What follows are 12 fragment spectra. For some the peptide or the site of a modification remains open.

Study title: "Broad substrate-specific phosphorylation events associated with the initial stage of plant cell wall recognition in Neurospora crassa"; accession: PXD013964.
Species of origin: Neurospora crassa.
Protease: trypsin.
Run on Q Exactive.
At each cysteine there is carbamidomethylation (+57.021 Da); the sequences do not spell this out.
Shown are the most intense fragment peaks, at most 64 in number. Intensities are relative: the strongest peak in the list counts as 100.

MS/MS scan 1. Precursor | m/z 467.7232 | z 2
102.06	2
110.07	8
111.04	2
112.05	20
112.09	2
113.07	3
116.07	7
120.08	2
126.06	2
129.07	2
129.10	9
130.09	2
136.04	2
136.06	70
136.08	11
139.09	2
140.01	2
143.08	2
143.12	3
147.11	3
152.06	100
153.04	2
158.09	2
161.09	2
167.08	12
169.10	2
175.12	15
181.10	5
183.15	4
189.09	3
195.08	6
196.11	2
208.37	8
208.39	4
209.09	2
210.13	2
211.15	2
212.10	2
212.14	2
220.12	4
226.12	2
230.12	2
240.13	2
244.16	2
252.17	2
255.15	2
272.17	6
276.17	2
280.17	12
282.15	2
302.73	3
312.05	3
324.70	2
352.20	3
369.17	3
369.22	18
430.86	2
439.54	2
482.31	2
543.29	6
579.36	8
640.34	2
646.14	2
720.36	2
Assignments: imm. R-NH3 = 112.09, y1-NH3 = 158.09, a2 = 161.09, y1 = 175.12, b2 = 189.09, y2-NH3 = 255.15, y2 = 272.17, y6-H3PO4++ = 324.70, y3-NH3 = 352.20, y3 = 369.22, y4 = 482.31, y5 = 579.36
ID: TSS[+79.9663]PLPPR
Match confidence: probable, 90%

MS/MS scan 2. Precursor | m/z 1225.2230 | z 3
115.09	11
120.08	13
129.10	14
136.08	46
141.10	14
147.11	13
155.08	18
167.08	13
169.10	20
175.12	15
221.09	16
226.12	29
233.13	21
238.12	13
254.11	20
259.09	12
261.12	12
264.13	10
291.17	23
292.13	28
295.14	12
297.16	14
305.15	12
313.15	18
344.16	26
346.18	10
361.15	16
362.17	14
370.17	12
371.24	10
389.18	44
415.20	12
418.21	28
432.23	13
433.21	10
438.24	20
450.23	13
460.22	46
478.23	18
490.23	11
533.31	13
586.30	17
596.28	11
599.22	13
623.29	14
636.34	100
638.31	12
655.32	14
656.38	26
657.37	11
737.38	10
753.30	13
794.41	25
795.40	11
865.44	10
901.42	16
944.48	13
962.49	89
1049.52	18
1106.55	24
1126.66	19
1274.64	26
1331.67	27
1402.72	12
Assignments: imm. F = 120.08, y1-H2O = 129.10, imm. Y = 136.08, y1 = 147.11, int PG = 155.08, b2-H2O = 169.10, int YG = 221.09, int AGP = 226.12, int YP-CO = 233.13, int YP = 261.12, y3 = 291.17, int YGA = 292.13, int AGPA = 297.16, int PAGS = 313.15, int PYT-H2O = 344.16, int PTF = 346.18, int PYT = 362.17, b4-H2O = 389.18, int YPGP = 415.20, int PYTA = 433.21, y4 = 438.24, a5 = 450.23, b5-H2O = 460.22, b5 = 478.23, int PYTAG = 490.23, y6 = 636.34, y7 = 737.38, y8 = 794.41, y9 = 865.44, y10-H2O = 944.48, y10 = 962.49, y11 = 1049.52, y12 = 1106.55, y14 = 1274.64, y15 = 1331.67
ID: SVYGAYPGPPSPAS[+79.9663]PMPSSPYTAGPAGSPAGTPTFGSK
Match confidence: unlikely, 35%
Not ruled out: SVYGAYPGPPS[+79.9663]PASPMPSSPYTAGPAGSPAGTPTFGSK (unlikely, 20%); SVYGAYPGPPSPASPMPSS[+79.9663]PYTAGPAGSPAGTPTFGSK (unlikely, 15%); S[+79.9663]VYGAYPGPPSPASPMPSSPYTAGPAGSPAGTPTFGSK (unlikely, 10%)

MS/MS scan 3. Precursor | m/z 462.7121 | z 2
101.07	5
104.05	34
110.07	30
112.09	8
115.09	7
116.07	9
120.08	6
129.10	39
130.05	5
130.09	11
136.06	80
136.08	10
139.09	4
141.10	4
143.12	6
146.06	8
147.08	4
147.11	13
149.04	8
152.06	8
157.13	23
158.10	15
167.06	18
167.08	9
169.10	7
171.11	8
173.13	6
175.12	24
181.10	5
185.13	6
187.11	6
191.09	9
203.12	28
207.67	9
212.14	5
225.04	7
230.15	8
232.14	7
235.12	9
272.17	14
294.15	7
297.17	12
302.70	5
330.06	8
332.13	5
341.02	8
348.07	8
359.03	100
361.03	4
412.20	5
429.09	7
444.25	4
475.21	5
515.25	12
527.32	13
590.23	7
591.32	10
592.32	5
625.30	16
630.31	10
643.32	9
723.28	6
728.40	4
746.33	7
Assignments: imm. M = 104.05, y1-H2O = 129.10, y1-NH3 = 130.09, y1 = 147.11, a2 = 203.12, y2-CH4SO = 230.15, y2 = 294.15, y4-CH4SO = 444.25, y6-CH4SO = 630.31
ID: MVADVDM[+15.9949]K
Match confidence: probable, 85%

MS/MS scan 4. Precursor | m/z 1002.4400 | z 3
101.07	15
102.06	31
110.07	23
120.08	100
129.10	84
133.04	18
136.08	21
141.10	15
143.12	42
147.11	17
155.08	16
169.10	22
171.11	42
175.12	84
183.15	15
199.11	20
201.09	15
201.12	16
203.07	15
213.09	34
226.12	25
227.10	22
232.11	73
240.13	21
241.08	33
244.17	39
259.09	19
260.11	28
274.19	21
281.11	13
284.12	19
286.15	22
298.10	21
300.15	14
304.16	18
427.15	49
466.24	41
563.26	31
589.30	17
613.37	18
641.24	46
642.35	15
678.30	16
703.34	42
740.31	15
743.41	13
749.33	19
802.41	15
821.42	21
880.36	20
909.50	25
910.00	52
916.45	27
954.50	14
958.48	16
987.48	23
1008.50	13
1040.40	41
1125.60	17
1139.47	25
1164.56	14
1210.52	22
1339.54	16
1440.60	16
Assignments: imm. Q = 101.07, imm. E = 102.06, a1 = 133.04, y1 = 175.12, a2 = 232.11, b2 = 260.11, y2-H2O = 286.15, y2 = 304.16, y4 = 563.26, y5 = 678.30, y6 = 749.33, y7 = 880.36, y8 = 1040.40, y9 = 1139.47, y10 = 1210.52, y11 = 1339.54, y12 = 1440.60
ID: CVTS[+79.9663]PIKTNQLDKTEAVCMADCVER
Match confidence: likely, 75%
Not ruled out: CVT[+79.9663]SPIKTNQLDKTEAVCMADCVER (unlikely, 10%)

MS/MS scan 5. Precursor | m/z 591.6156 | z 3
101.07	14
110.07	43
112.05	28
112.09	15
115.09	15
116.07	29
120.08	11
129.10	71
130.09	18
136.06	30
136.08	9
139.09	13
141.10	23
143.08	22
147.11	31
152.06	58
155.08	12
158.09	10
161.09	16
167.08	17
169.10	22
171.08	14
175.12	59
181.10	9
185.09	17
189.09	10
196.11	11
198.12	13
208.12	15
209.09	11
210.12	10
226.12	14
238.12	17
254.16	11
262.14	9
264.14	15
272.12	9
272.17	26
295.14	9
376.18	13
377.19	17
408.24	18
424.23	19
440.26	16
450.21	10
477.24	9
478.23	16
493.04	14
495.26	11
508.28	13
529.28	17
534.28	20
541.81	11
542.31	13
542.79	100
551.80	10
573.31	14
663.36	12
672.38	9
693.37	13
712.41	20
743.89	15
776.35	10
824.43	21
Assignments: imm. R-NH3 = 112.09, y1-NH3 = 158.09, a2 = 161.09, b2-H2O = 171.08, y1 = 175.12, y3++ = 181.10, b2 = 189.09, a3 = 262.14, b3-H2O = 272.12, y5 = 529.28, b15-H3PO4++ = 693.37, y15-H3PO4++ = 743.89, y8 = 824.43
ID: STTAARPPS[+79.9663]PPTPAADR
Match confidence: probable, 85%

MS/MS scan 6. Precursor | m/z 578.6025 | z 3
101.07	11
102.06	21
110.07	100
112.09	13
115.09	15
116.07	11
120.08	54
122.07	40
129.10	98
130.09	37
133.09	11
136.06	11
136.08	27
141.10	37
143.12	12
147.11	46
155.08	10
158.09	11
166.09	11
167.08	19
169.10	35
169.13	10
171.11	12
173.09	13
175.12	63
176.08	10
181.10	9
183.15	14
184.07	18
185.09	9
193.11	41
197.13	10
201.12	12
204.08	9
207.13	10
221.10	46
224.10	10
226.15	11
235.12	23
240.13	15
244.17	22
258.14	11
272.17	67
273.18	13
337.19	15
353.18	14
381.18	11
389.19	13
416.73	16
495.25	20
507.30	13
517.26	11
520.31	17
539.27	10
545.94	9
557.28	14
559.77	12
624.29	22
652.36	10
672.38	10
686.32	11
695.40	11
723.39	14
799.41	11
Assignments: imm. E = 102.06, y1-H2O = 129.10, y1-NH3 = 130.09, y1 = 147.11, b3++ = 167.08, b2-NH3 = 169.10, y3++ = 171.11, y2-H2O = 226.15, y2 = 244.17, parent-H3PO4+++ = 545.94
ID: KGM[+15.9949]VVLSKT[+79.9663]ES[+79.9663]GPPK
Match confidence: unlikely, 20%
Not ruled out: KGM[+15.9949]VVLS[+79.9663]KT[+79.9663]ESGPPK (unlikely, 20%); KGM[+15.9949]VVLS[+79.9663]KTES[+79.9663]GPPK (unlikely, 10%)

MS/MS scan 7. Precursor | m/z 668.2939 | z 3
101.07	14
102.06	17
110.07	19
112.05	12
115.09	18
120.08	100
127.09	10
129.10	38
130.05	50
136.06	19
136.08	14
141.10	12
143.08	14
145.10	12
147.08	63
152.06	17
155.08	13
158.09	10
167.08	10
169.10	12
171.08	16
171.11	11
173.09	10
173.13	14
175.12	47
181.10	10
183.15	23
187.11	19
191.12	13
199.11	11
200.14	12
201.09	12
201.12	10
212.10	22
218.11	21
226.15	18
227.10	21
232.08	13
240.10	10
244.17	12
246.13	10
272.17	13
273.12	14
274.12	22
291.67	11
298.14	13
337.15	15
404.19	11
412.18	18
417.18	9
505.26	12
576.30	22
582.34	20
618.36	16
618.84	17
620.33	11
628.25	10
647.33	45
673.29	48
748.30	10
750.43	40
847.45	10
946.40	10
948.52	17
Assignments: no assignments
ID: none found

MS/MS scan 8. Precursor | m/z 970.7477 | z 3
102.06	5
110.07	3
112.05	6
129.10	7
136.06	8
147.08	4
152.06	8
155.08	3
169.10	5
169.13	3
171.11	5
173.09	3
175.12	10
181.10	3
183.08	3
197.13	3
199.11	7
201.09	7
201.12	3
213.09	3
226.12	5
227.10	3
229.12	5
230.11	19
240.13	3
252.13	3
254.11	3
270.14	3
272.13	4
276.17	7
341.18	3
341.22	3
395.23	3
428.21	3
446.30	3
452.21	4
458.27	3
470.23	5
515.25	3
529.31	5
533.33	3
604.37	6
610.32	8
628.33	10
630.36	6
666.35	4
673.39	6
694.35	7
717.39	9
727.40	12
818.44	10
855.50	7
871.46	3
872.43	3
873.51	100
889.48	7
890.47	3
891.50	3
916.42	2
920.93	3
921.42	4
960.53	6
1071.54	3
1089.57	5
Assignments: a1 = 102.06, a2 = 173.09, y1 = 175.12, b2-H2O = 183.08, b2 = 201.09, int AAP = 240.13, int APT-H2O = 252.13, b3-H2O = 254.11, int APT = 270.14, b3 = 272.13, y2 = 276.17, int AAPT = 341.18, int PTPV = 395.23, b5-H2O = 452.21, y4-H3PO4 = 458.27, b5 = 470.23, y5-H3PO4 = 529.31, y6-H3PO4 = 630.36, b7 = 666.35, y7-H3PO4 = 717.39, y8-H3PO4 = 818.44, y9-H3PO4 = 889.48
ID: EAAPTPVTS[+79.9663]EDSETEVEAATSTAS[+79.9663]LTR
Match confidence: unlikely, 25%
Not ruled out: EAAPTPVTSEDS[+79.9663]ETEVEAATSTAS[+79.9663]LTR (unlikely, 25%); EAAPTPVTSEDSET[+79.9663]EVEAATSTAS[+79.9663]LTR (unlikely, 20%); EAAPTPVT[+79.9663]SEDSETEVEAATSTAS[+79.9663]LTR (unlikely, 20%)

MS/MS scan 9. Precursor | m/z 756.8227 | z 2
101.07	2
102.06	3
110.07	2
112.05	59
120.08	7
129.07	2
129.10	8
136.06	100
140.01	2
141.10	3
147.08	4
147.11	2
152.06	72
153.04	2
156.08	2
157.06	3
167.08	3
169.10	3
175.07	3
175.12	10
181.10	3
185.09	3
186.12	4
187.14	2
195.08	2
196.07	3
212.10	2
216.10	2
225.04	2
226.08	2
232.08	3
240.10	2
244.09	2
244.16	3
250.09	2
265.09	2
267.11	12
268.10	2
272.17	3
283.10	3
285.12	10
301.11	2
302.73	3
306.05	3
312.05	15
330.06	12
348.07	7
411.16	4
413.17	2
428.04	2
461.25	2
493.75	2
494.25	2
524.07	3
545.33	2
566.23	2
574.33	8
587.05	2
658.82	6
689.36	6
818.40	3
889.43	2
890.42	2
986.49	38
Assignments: imm. Q = 101.07, imm. E = 102.06, y1 = 175.12, b4-H3PO4 = 301.11, y4 = 461.25, y9++ = 493.75, y5 = 574.33, y6 = 689.36, y7 = 818.40, y8 = 889.43, y9 = 986.49
ID: GSSS[+79.9663]QPAEDINTAR
Match confidence: likely, 65%
Not ruled out: GSS[+79.9663]SQPAEDINTAR (unlikely, 25%)

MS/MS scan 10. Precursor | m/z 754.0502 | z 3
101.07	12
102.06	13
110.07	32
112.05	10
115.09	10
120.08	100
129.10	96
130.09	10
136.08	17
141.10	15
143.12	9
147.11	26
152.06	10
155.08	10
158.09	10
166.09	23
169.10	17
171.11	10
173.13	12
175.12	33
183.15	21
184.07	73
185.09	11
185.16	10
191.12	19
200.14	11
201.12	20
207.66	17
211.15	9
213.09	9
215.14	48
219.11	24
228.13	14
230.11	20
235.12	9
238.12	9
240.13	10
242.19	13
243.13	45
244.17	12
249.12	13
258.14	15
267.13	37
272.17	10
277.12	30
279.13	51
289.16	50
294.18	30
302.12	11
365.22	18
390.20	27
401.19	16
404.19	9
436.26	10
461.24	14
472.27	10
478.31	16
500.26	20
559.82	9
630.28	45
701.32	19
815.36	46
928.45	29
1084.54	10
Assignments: imm. Q = 101.07, imm. E = 102.06, y1-NH3 = 158.09, y1 = 175.12, y2 = 289.16, y3 = 404.19, y5 = 630.28, y6 = 701.32, y7 = 815.36, y8 = 928.45, y10 = 1084.54
ID: T[+79.9663]SSQKLPLGLAGVLNAPEDNR
Match confidence: unlikely, 30%
Not ruled out: TS[+79.9663]SQKLPLGLAGVLNAPEDNR (unlikely, 30%); TSS[+79.9663]QKLPLGLAGVLNAPEDNR (unlikely, 25%)

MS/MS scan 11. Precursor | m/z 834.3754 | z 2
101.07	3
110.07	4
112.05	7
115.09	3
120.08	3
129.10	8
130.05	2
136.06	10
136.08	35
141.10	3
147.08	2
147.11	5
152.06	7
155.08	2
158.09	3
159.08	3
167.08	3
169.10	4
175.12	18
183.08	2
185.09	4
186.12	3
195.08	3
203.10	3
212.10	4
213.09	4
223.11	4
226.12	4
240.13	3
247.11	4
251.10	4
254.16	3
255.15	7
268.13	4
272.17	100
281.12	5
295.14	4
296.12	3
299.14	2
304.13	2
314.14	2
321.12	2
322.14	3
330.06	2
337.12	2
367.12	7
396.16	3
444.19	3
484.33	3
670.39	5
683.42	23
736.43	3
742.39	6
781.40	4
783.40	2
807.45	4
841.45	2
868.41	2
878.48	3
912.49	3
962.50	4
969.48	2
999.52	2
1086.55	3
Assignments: imm. Q = 101.07, imm. Y = 136.08, y1-NH3 = 158.09, y1 = 175.12, int DP-CO = 185.09, int PN = 212.10, int DP = 213.09, y2-H2O = 254.16, y2-NH3 = 255.15, y2 = 272.17, int PNS-H2O = 281.12, int PTD-H2O = 296.12, int PNS = 299.14, int PTD = 314.14, b4-H2O = 444.19
ID: YPNSLNVQS[+79.9663]PTDPR
Match confidence: possible, 55%

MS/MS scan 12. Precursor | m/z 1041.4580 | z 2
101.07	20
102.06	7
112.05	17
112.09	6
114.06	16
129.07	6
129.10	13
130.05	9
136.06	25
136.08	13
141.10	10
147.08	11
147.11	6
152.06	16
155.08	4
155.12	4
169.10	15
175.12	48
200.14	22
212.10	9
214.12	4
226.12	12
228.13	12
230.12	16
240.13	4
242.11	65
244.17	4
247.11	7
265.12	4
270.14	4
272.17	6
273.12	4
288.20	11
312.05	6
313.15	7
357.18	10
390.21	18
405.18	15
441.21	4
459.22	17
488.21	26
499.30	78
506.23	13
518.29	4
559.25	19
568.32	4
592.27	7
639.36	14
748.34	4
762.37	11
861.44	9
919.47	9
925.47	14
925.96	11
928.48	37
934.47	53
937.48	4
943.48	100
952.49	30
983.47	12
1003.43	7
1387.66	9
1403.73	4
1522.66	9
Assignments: imm. Q = 101.07, imm. R-NH3 = 112.09, b1 = 114.06, imm. Y = 136.08, y1 = 175.12, a2 = 214.12, b2 = 242.11, y2 = 288.20, b3 = 405.18, b4-H2O = 488.21, y4 = 499.30, b4 = 506.23, b5-H2O = 559.25, y5-H3PO4 = 568.32, y6-H3PO4 = 639.36
ID: [+42.0106]-AQYTASTGSS[+79.9663]LRAS[+79.9663]PNLR
Match confidence: unlikely, 35%
Not ruled out: [+42.0106]-AQYTASTGS[+79.9663]SLRAS[+79.9663]PNLR (unlikely, 30%); [+42.0106]-AQYTAS[+79.9663]TGSSLRAS[+79.9663]PNLR (unlikely, 15%); [+42.0106]-AQYTAST[+79.9663]GSSLRAS[+79.9663]PNLR (unlikely, 15%)